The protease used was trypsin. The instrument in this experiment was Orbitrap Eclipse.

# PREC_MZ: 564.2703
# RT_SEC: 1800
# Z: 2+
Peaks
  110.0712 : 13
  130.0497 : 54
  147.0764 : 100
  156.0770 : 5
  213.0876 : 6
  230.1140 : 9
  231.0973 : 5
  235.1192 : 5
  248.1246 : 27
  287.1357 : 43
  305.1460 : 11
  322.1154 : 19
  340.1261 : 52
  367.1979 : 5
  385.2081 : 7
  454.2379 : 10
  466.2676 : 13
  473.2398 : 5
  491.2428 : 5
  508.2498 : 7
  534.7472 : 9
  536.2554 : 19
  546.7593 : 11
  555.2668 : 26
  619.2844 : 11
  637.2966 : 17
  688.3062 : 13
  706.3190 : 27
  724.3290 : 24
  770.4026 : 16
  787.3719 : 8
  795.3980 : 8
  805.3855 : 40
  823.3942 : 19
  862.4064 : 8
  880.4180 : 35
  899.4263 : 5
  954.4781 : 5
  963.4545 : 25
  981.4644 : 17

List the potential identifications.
{"SDHPVTSVGTQ": "very strong, 99%"}

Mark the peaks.
147.0764 (y1), 248.1246 (y2), 305.1460 (y3), 491.2428 (y5), 340.1261 (b3), 637.2966 (b6), 724.3290 (b7), 823.3942 (b8), 880.4180 (b9), 981.4644 (b10), 130.0497 (y1-17), 230.1140 (y2-18), 231.0973 (y2-17), 287.1357 (y3-18), 473.2398 (y5-18), 770.4026 (y8-18), 454.2379 (y9-18^2), 322.1154 (b3-18), 619.2844 (b6-18), 706.3190 (b7-18), 805.3855 (b8-18), 862.4064 (b9-18), 963.4545 (b10-18), 795.3980 (a8), 555.2668 (parent-18^2), 235.1192 (HP internal), 385.2081 (PVTS internal), 110.0712 (H immonium)

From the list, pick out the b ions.
b3, b6, b7, b8, b9 and b10.